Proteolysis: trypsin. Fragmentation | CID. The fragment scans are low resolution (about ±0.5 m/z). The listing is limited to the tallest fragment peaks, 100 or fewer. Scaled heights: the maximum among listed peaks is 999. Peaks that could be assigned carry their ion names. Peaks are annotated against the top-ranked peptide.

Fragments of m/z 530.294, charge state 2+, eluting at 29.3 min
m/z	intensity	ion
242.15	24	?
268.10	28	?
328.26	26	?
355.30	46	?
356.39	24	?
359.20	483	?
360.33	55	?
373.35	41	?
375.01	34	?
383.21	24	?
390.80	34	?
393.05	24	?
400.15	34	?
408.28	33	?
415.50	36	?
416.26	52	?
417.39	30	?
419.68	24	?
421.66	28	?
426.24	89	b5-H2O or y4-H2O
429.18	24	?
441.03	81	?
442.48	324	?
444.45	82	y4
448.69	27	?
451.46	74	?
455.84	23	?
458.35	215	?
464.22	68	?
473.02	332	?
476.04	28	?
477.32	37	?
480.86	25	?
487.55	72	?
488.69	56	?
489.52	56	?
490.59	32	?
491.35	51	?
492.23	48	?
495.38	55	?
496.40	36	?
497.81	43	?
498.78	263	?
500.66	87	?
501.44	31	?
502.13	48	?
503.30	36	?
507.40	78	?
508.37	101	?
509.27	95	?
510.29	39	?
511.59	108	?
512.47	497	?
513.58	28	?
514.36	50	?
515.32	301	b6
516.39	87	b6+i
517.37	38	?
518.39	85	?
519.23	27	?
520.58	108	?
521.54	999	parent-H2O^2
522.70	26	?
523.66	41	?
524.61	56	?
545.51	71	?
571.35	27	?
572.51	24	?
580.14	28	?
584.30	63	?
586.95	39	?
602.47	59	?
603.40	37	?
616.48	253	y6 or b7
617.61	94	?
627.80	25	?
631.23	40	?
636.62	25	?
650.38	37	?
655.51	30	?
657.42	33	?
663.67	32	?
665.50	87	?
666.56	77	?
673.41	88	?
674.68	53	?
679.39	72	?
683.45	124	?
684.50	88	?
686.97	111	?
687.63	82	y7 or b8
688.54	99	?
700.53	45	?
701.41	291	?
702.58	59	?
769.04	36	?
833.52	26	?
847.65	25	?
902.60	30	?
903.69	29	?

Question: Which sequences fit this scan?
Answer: TEAAAATAVVR (probable)